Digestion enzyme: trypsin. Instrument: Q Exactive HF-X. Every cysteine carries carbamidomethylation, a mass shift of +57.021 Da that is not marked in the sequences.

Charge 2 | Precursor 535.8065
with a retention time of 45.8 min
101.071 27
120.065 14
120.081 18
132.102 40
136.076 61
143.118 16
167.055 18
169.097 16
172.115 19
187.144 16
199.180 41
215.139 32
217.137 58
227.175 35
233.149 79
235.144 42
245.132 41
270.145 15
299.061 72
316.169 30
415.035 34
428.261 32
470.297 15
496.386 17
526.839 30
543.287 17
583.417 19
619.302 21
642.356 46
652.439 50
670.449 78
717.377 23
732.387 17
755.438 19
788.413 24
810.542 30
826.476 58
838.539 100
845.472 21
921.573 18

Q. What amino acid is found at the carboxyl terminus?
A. Residue: arginine (R).

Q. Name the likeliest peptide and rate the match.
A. MLAIVDGVPR
Chance of being right: 0.99
Could also be: none found

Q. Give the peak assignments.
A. 428.261: y4, 543.287: y5, 642.356: y6, 755.438: y7, 826.476: y8, 245.132: b2, 316.169: b3, 217.137: a2

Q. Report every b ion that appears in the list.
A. b2 and b3.

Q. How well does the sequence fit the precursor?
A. m/z calculated: 535.8050. Resulting error: +2.8 ppm.